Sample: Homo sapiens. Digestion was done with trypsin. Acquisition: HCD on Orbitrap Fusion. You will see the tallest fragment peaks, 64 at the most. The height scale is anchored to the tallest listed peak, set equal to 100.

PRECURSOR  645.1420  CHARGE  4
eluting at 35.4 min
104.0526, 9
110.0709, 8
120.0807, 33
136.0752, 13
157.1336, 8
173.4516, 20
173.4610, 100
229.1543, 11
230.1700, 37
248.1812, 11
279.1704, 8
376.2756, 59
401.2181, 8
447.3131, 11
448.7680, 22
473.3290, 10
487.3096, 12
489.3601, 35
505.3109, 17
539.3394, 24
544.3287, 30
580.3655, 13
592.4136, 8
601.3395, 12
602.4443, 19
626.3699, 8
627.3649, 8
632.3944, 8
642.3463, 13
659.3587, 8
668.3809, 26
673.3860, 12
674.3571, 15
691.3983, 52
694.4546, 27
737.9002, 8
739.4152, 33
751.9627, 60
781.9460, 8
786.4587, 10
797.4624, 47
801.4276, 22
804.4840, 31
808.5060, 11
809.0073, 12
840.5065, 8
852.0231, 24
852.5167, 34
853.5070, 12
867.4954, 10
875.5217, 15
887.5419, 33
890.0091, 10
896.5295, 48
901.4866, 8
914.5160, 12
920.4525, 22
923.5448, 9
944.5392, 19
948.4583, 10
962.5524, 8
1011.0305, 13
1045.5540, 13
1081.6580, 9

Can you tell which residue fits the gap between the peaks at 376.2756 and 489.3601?
The gap is 113.0845, which matches leucine or isoleucine (L/I), residue mass 113.0841.

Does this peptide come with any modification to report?
Yes, this peptide carries a TMT 6/10/11-plex tag on the N-terminus, a TMT 6/10/11-plex tag on K12 and a TMT 6/10/11-plex tag on K17.

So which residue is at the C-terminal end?
K = lysine.

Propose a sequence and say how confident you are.
(+229.16)-VQSFLASLDGEK(+229.16)LELLK(+229.16)
Certainty: 99%

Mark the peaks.
imm(F) (120.0807), intact tag (230.1700), y1 (376.2756), int. EK(+229.16) (487.3096), y2 (489.3601), y10^3+ (539.3394), b3 (544.3287), y6-H2O^2+ (592.4136), y3 (602.4443), int. DGEK(+229.16) (659.3587), b4-H2O (673.3860), b4 (691.3983), y8^2+ (694.4546), y9^2+ (751.9627), b5 (804.4840), y10^2+ (808.5060), y10^2+ isotope (809.0073), y11^2+ (852.0231), b12^2+ (867.4954), b6 (875.5217), y12^2+ (887.5419), b7-H2O (944.5392), b7 (962.5524)

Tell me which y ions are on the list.
y1, y2, y3, y8, y9, y10, y11 and y12.